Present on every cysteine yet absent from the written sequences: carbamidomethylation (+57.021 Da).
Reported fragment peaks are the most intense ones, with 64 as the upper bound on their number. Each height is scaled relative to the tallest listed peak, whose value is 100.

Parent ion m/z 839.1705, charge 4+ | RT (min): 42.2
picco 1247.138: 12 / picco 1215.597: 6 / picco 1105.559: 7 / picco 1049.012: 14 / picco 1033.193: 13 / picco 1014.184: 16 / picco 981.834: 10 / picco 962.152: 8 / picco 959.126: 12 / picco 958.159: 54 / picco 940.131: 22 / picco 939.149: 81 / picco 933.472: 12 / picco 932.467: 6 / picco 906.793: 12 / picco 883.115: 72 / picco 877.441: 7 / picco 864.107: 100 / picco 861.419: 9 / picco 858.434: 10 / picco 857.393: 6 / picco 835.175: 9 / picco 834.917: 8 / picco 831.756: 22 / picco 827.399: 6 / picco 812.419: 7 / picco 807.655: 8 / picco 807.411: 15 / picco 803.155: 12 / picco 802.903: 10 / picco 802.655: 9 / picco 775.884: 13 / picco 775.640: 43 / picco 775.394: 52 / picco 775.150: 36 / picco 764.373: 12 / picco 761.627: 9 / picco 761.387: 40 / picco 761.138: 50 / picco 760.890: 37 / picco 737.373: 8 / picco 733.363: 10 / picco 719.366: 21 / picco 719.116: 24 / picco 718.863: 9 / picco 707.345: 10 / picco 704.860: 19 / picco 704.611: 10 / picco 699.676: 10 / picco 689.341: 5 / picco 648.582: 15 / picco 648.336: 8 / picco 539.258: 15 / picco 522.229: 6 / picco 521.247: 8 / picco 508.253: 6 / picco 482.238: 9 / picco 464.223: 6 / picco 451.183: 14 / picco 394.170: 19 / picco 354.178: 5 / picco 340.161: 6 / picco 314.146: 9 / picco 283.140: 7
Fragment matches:
m/z 1215.597: y14
m/z 1049.012: y23(2+)
m/z 699.676: y23(3+)
m/z 1105.559: y24(2+)
m/z 737.373: y24(3+)
m/z 1247.138: y27(2+)
m/z 831.756: y27(3+)
m/z 864.107: y28(3+)
m/z 883.115: y29(3+)
m/z 906.793: y30(3+)
m/z 939.149: y31(3+)
m/z 958.159: y32(3+)
m/z 981.834: y33(3+)
m/z 1014.184: y34(3+)
m/z 1033.193: y35(3+)
m/z 775.150: y35(4+)
m/z 314.146: b4
m/z 482.238: b6
m/z 539.258: b7
m/z 707.345: b9
m/z 764.373: b10
m/z 861.419: b11
m/z 394.170: b5-NH3
m/z 464.223: b6-H2O
m/z 521.247: b7-H2O
m/z 522.229: b7-NH3
m/z 689.341: b9-H2O
m/z 834.917: precursor-NH3(4+)
m/z 283.140: internal-QGP
m/z 354.178: internal-AQGP
m/z 775.394: y35(4+) 13C
m/z 775.640: y35(4+) 13C2
m/z 775.884: y35(4+) 13C3
m/z 835.175: precursor-NH3(4+) 13C
Proposed peptide: GAQGPAGPAGPP[Oxidation]GLIGEQGISGPRGSGGAAGAP[Oxidation]GERGR
Estimated probability: 0.35

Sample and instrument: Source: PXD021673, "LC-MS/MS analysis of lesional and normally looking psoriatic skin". The sample comes from Homo sapiens. Proteins were digested with trypsin. The fragmentation method was HCD, and the measurements were made on Q Exactive.